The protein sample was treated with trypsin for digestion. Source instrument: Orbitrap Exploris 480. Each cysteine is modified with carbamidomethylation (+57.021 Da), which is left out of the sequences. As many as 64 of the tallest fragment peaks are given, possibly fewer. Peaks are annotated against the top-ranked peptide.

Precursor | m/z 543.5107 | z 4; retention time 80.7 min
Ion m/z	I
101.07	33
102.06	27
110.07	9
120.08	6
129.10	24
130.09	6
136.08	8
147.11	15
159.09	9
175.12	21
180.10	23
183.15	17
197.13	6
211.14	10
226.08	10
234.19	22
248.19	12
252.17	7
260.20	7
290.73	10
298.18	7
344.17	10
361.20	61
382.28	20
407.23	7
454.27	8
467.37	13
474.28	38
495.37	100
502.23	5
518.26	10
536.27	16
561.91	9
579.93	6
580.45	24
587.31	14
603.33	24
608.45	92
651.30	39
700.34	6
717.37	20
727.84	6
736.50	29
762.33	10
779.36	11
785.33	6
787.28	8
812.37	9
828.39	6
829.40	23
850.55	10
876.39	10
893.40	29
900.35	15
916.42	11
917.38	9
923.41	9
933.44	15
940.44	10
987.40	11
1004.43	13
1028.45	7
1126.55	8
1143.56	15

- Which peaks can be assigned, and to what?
  102.06 [immonium E]; 110.07 [immonium H]; 159.09 [immonium W]; 175.12 [y1+]; 197.13 [b2-CH4SO+]; 298.18 [b3-CH4SO+]; 344.17 [y2-NH3+]; 361.20 [y2+]; 454.27 [int. DKPL]; 474.28 [y3+]; 603.33 [y4+]; 700.34 [y5-NH3+]; 717.37 [y5+]; 727.84 [b13++]; 900.35 [b8+]; 916.42 [y7-NH3+]; 933.44 [y7+]; 1028.45 [b9+]; 1126.55 [y9-NH3+]

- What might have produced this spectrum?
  {"LM(ox)THDGNDKPLSENEIWR": "98%"}

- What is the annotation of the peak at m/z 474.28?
  m/z 474.28 corresponds to y3+, i.e. the last 3 residues (IWR), charge 1+.

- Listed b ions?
  b8, b9 and b13.

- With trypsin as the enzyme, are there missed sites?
  It has none.

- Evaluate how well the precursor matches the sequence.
  Calculation gives m/z 543.5101, hence an error of +1.1 ppm.